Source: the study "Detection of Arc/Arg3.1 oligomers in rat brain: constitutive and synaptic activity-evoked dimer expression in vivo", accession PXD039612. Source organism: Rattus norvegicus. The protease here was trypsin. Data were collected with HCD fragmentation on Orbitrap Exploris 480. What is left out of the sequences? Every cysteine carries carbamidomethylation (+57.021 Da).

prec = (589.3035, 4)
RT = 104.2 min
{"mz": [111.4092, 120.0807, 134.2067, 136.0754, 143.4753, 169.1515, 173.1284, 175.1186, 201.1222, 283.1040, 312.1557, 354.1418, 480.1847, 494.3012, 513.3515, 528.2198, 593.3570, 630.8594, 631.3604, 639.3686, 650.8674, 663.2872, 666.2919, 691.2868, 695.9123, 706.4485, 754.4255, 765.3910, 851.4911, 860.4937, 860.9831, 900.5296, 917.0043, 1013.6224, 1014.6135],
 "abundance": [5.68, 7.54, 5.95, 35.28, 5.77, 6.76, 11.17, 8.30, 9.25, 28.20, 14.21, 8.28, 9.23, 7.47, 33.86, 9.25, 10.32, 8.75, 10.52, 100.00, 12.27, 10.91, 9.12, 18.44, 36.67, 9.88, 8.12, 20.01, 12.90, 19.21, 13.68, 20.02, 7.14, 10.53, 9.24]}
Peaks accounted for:
494.3012	y4
593.3570	y5
706.4485	y6
900.5296	y8
1013.6224	y9
650.8674	y12++
528.2198	b4
691.2868	b5
663.2872	a5
120.0807	imm. F
136.0754	imm. Y
Proposed peptide: EHFNYYSLDTALGHLVFSLK
Confidence in the match: 0.90
Also possible: nothing close
Formula: C111H160N26O31; Precursor mass error: +4.5 ppm; Source protein: Rap1 GTPase-activating protein (Rap1gap, A0A8I5ZN32); Protein positions: 162-181; Species: Rattus norvegicus; Residues whose order the peaks leave open: E1-N4, Y6-L8, D9-A11, G13-H14, F17-K20